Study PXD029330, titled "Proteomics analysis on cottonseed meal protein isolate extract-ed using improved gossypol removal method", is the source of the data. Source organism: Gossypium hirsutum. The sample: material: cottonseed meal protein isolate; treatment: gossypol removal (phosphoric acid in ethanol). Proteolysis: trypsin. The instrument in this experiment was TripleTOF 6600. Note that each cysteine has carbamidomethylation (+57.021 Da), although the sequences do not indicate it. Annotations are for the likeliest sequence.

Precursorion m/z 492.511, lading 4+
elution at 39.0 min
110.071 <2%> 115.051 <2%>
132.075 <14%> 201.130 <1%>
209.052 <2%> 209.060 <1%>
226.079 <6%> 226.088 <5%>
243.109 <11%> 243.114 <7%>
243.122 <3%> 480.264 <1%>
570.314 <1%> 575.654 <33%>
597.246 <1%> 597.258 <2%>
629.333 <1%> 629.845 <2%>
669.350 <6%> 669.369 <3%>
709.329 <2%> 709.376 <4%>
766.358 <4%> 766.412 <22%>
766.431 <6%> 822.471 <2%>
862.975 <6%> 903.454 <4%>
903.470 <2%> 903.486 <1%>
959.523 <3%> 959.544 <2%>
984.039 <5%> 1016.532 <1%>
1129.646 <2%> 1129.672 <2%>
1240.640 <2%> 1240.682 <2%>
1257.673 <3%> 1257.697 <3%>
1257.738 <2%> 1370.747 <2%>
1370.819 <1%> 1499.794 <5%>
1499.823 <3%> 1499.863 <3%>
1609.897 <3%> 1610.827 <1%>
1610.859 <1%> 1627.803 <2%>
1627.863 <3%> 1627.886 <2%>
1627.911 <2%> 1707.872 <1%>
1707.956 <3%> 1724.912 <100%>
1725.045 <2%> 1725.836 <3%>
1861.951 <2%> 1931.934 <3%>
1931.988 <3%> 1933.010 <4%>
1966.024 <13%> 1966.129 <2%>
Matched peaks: y14 at 1724.91, y14+++ at 575.65, y6 at 766.41, b2 at 243.11, b2-NH3 at 226.08, y5 at 669.35, y14++ at 862.98, y7 at 903.45, y13 at 1627.86, y12 at 1499.82, y10 at 1257.70, Imm-H at 110.07, y9 at 1129.65, b5 at 597.26, y11 at 1370.75, y10-NH3 at 1240.64, y14-NH3 at 1707.87, y8 at 1016.53, y13-NH3 at 1610.86
ID: NQPQEIQLLHPPPHYR - very strong, 99%
PTMs: none | Formula: C89H135N27O24 | Theoretical neutral mass: 1966.0173 Da | Bonds covered: 10 of 15 | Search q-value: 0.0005 | Observed mass: 1966.015 Da | Order not shown by the fragments: N1-Q2, P12-R16